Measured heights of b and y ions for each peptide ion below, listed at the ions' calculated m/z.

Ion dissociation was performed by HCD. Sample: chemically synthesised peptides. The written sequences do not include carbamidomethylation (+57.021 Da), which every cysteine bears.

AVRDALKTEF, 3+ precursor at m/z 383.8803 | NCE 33
[164.111:3] b3(2+)
[166.086:100] y1
[171.113:13] b2
[221.624:16] b4(2+)
[295.129:3] y2
[327.214:14] b3
[396.177:5] y3
[428.256:28] b8(2+)
[442.241:87] b4
[490.264:10] y8(2+)
[492.777:10] b9(2+)
[513.278:99] b5
[524.271:37] y4
[539.798:11] y9(2+)
[626.362:87] b6
[637.356:8] y5
[754.457:31] b7

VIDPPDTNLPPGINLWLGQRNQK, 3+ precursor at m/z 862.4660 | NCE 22
[213.160:28] b2
[328.187:37] b3
[425.239:12] b4
[637.319:5] b6
[730.395:11] y6
[738.367:11] b7
[762.426:3] y13(2+)
[810.952:100] y14(2+)
[852.410:4] b8
[867.494:17] y15(2+)
[924.516:22] y16(2+)
[965.494:19] b9
[975.039:19] y17(2+)
[1032.553:11] y18(2+)
[1081.079:53] y19(2+)
[1129.606:73] y20(2+)
[1187.119:60] y21(2+)

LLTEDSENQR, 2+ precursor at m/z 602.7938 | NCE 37
[175.119:17] y1
[227.175:34] b2
[303.178:8] y2
[317.151:1] y5(2+)
[328.223:5] b3
[417.220:25] y3
[489.710:1] y8(2+)
[546.263:11] y4
[633.295:84] y5
[748.322:71] y6
[877.365:36] y7
[978.412:100] y8
[1091.496:10] y9

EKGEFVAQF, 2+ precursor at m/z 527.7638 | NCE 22
[166.086:100] y1
[258.145:3] b2
[294.145:43] y2
[315.166:1] b3
[345.676:4] b6(2+)
[365.182:44] y3
[381.195:14] b7(2+)
[444.209:13] b4
[445.224:35] b8(2+)
[463.243:1] y8(2+)
[464.250:9] y4
[591.277:13] b5
[611.319:9] y5
[690.346:60] b6
[761.383:60] b7
[797.383:4] y7
[889.441:73] b8
[925.478:1] y8

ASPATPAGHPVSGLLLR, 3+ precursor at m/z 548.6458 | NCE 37
[159.076:9] b2
[175.119:11] y1
[256.129:3] b3
[288.203:2] y2
[327.166:2] b4
[401.287:3] y3
[427.777:11] y8(2+)
[428.214:1] b5
[496.306:9] y9(2+)
[514.371:1] y4
[524.817:5] y10(2+)
[560.335:6] y11(2+)
[571.393:7] y5
[608.862:42] y12(2+)
[658.425:34] y6
[659.385:17] y13(2+)
[694.904:4] y14(2+)
[743.430:1] y15(2+)
[757.493:11] y7
[854.546:100] y8
[991.605:4] y9
[1048.626:5] y10
[1119.663:4] y11
[1216.716:5] y12
[1317.764:1] y13
[1388.801:1] y14

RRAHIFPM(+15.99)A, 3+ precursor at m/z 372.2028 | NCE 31
[157.108:1] b2(2+)
[261.156:17] b4(2+)
[317.698:38] b5(2+)
[391.233:100] b6(2+)
[439.759:7] b7(2+)
[521.306:4] b4
[634.390:2] b5

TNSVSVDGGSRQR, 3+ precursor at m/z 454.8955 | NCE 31
[175.119:4] y1
[216.098:20] b2
[302.170:1] y5(2+)
[303.130:6] b3
[303.178:1] y2
[330.680:72] y6(2+)
[388.194:27] y7(2+)
[402.198:1] b4
[437.728:12] y8(2+)
[481.244:100] y9(2+)
[530.778:29] y10(2+)
[574.294:84] y11(2+)
[631.316:12] y12(2+)
[660.354:2] y6
[775.381:3] y7
[961.481:1] y9

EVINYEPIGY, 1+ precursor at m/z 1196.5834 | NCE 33
[182.081:3] y1
[229.118:25] b2
[239.103:9] y2
[342.202:10] b3
[352.187:15] y3
[449.239:100] y4
[456.245:18] b4
[578.282:7] y5
[619.309:22] b5
[748.351:7] b6
[845.404:2] b7

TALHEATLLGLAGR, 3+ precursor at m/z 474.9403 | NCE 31
[173.092:3] b2
[175.119:15] y1
[208.634:2] y4(2+)
[232.140:6] y2
[293.687:5] y6(2+)
[303.178:25] y3
[416.262:11] y4
[419.227:4] b8(2+)
[423.235:5] b4
[473.283:100] y5
[552.278:9] b5
[586.367:21] y6
[623.315:11] b6
[661.383:4] y13(2+)
[724.362:22] b7
[837.446:15] b8

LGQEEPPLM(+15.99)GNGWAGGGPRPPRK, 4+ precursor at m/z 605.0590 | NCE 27
[147.113:1] y1
[171.113:2] b2
[299.171:8] b3
[428.214:5] b4
[461.272:6] y9(2+)
[496.791:17] y10(2+)
[518.597:9] y15(3+)
[557.257:25] b5
[588.642:8] y17(3+)
[589.831:10] y11(2+)
[618.341:27] y12(2+)
[620.993:100] y18(3+)
[654.309:16] b6
[675.363:14] y13(2+)
[703.874:53] y14(2+)
[749.708:1] y21(3+)
[751.362:6] b7
[777.391:25] y15(2+)
[833.933:2] y16(2+)
[864.446:13] b8
[882.460:3] y17(2+)
[930.986:1] y18(2+)
[1011.482:2] b9